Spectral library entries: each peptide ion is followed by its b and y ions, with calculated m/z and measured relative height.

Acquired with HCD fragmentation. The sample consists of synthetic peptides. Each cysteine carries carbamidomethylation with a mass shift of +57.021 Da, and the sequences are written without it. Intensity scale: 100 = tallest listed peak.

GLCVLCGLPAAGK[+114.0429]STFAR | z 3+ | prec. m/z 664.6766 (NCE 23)
	171.113=10 "b2+"
	175.119=3 "y1+"
	246.156=2 "y2+"
	331.143=58 "b3+"
	393.224=3 "y3+"
	412.225=2 "y6++"
	430.212=26 "b4+"
	440.735=6 "y7++"
	476.254=9 "y8++"
	494.272=3 "y4+"
	511.773=2 "y9++"
	543.296=24 "b5+"
	560.299=98 "y10++"
	581.304=10 "y5+"
	616.841=10 "y11++"
	645.352=34 "y12++"
	703.327=14 "b6+"
	706.363=1 "b13++"
	725.367=84 "y13++"
	760.348=5 "b7+"
	781.909=100 "y14++"
	823.442=2 "y6+"
	831.443=51 "y15++"
	873.432=12 "b8+"
	880.464=11 "y7+"
	911.459=36 "y16++"
	951.501=5 "y8+"
	1022.538=2 "y9+"
	1041.522=2 "b10+"
	1112.559=1 "b11+"
	1119.591=33 "y10+"
	1289.696=2 "y12+"

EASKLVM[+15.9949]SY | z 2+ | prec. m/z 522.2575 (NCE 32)
	182.081=100 "y1+"
	201.087=9 "b2+"
	269.113=98 "y2+"
	288.119=1 "b3+"
	416.149=22 "y3+"
	416.214=4 "b4+"
	515.217=5 "y4+"
	529.298=8 "b5+"
	628.366=11 "b6+"
	756.396=5 "y6+"
	775.402=7 "b7+"
	843.428=22 "y7+"
	862.434=4 "b8+"
	914.465=4 "y8+"

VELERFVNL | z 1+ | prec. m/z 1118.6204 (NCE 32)
	229.118=20 "b2+"
	246.145=4 "y2+"
	342.202=16 "b3+"
	471.245=10 "b4+"
	492.282=3 "y4+"
	627.346=54 "b5+"
	648.383=54 "y5+"
	774.414=12 "b6+"
	777.425=16 "y6+"
	873.483=17 "b7+"
	890.509=100 "y7+"
	987.526=32 "b8+"
	1019.552=3 "y8+"

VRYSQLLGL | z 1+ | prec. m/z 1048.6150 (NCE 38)
	256.177=85 "b2+"
	506.272=100 "b4+"
	634.331=46 "b5+"
	747.415=23 "b6+"
	860.499=23 "b7+"
	917.520=35 "b8+"
	949.547=19 "y8+"